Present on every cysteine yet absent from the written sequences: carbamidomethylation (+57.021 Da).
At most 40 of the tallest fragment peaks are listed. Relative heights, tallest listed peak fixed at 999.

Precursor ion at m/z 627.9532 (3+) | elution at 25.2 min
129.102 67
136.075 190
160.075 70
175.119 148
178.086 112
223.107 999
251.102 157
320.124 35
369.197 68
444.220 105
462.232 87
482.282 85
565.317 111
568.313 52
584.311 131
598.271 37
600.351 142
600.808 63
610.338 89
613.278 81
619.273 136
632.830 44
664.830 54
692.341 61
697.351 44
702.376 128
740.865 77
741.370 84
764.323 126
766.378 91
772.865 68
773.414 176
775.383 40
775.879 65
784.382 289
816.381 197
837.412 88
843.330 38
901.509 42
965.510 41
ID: SYSSEESFKAHM(ox)LGHR
ID confidence: 0.99
Next best: none
Theoretical neutral mass: 1880.8475 Da
Protein match: Zinc finger protein 408 (ZNF408, Q9H9D4)
Species: Homo sapiens
Precursor neutral mass: 1880.838 Da
Stretches of unproven order: S1-Y2, S4-E5, E6-F8, H11-M12, G14-H15
What each peak is:
136.075 → imm Y
175.119 → y1+
223.107 → a2+
251.102 → b2+
320.124 → b3-H2O+
369.197 → y3+
482.282 → y4+
565.317 → y5-CH4SO+
632.830 → y11-CH4SO++
664.830 → y11++
702.376 → y6-CH4SO+
740.865 → y13-CH4SO++
741.370 → y13-CH4SO++ isotope
766.378 → y6+
772.865 → y13++
773.414 → y7-CH4SO+
784.382 → y14-CH4SO++
816.381 → y14++
837.412 → y7+
901.509 → y8-CH4SO+
965.510 → y8+

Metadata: Sampled organism(s): Homo sapiens. Digestion of the proteins employed trypsin. Tandem mass spectra were obtained by HCD.